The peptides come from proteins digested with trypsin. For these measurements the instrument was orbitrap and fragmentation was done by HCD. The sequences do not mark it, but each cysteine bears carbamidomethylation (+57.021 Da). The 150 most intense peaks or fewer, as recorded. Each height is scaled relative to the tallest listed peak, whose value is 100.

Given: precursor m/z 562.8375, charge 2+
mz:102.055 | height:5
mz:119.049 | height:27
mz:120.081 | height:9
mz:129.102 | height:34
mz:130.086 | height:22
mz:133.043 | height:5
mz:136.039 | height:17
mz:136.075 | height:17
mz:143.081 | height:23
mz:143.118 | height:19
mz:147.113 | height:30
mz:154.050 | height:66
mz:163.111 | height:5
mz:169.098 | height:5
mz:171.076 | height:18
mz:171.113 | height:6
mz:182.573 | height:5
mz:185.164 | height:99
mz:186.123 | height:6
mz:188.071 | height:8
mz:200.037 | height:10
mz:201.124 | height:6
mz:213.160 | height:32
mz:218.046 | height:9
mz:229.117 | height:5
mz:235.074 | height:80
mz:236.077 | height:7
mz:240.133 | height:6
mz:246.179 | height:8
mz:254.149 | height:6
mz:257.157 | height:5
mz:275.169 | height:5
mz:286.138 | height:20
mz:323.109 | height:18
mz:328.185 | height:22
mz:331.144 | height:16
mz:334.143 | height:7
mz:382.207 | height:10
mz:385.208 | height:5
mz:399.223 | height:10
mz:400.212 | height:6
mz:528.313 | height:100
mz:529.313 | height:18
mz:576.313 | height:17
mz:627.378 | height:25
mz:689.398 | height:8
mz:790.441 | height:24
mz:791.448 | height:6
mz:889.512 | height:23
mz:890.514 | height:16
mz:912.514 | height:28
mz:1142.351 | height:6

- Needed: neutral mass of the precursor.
  (m/z − 1.00728) × 2 = 1123.660 Da.

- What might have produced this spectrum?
  VLDAVVPGVQK (prob. 0.99)

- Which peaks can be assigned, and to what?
  - y5, 528.313
- a2, 185.164
- y1-H2O, 129.102
- b2, 213.160
- y1, 147.113
- y9, 912.514
- y6, 627.378
- y1-NH3, 130.086
- b3, 328.185
- DAV internal, 286.138
- y5 M+1, 529.313
- PGVQ internal, 382.207
- b4, 399.223
- VPG internal, 254.149
- DAVV internal, 385.208
- y2, 275.169